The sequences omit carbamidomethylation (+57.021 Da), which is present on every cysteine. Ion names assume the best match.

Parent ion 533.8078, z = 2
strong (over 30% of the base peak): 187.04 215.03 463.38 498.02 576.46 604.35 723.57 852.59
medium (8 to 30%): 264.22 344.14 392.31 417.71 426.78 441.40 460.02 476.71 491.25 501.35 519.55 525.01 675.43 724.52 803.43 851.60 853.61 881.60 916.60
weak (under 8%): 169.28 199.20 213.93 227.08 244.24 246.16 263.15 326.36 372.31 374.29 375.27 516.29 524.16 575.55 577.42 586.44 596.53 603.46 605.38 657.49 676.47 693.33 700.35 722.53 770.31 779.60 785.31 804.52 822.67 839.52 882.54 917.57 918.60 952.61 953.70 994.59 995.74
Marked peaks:
264.22  y2+
392.31  y3+
463.38  y4+
576.46  y5+
723.57  y6+
852.59  y7+
426.78  y7++
215.03  b2+
344.14  b3+
491.25  b4+
604.35  b5+
675.43  b6+
803.43  b7+
916.60  b8+
374.29  y3-H2O+
375.27  y3-NH3+
586.44  b5-H2O+
657.49  b6-H2O+
187.04  a2+
525.01  p-H2O++
577.42  y5+ iso1
605.38  b5+ iso1
676.47  b6+ iso1
724.52  y6+ iso1
804.52  b7+ iso1
853.61  y7+ iso1
917.57  b8+ iso1
First choice: DVEFLAQLK(+4.03)
Confidence in the match: 99%
Not ruled out: none in contention
Mods: a SILAC label on K9
Calculated monoisotopic mass: 1065.6008 Da
Explained intensity: 76%
Cleavages seen: 7 of 8

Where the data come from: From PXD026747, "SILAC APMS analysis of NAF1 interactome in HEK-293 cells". Origin (species): Homo sapiens. Sample conditions: strain: Flp-In T-REx 293; material: cells; time: 3 h induction. The protease used was trypsin. Instrument of acquisition: LTQ Orbitrap Elite. Fragment tolerance: 0.5 m/z.